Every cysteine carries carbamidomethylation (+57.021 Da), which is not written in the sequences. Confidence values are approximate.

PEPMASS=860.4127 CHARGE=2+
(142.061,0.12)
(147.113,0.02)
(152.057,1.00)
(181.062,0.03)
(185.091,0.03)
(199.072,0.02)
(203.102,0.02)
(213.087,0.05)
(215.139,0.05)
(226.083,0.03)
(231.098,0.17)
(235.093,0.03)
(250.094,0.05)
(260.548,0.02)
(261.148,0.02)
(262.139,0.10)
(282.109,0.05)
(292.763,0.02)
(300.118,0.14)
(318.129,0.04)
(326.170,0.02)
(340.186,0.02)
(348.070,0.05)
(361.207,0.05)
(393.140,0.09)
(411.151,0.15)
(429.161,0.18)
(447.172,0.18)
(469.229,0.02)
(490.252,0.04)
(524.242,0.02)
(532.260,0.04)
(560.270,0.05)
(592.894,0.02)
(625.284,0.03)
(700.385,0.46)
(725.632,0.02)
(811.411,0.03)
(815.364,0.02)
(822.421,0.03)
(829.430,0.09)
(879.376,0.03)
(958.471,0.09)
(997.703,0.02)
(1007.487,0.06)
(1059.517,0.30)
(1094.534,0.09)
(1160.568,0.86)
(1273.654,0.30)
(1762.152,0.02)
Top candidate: ESTEITTEEPLEVDK (near certain, 98%)
Chemical formula: C72H118N16O32
Matched intensity: 61%
Bonds covered: 11 of 14
Protein match: Mediator of RNA polymerase II transcription subunit 12 (dpy-22, Q20497)
Location: 680-694
Taxon: Caenorhabditis elegans
Residues the ladder does not order: E1-T3, P10-L11
Peak assignments:
mz,ion
147.113,y1
185.091,internal-TT-H2O
199.072,b2-H2O
203.102,internal-TT
213.087,internal-TE-H2O
215.139,internal-IT
231.098,internal-TE
262.139,y2
300.118,b3-H2O
318.129,b3
340.186,internal-EPL
361.207,y3
429.161,b4-H2O
447.172,b4
469.229,internal-EEPL
490.252,y4
700.385,y6
811.411,y7-H2O
829.430,y7
958.471,y8
1059.517,y9
1160.568,y10
1273.654,y11

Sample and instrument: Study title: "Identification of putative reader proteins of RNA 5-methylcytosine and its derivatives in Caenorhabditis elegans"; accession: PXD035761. The sample is from Caenorhabditis elegans. Experimental condition: material: whole worm lysate, RNA bait pulldown; time: gravid adult; medium: NGM plates with E. coli HB101. The peptides come from proteins digested with trypsin. Which instrument? Q Exactive. Peaks come from MaxQuant's processed lists, in which most multiply charged fragments are given as 1+.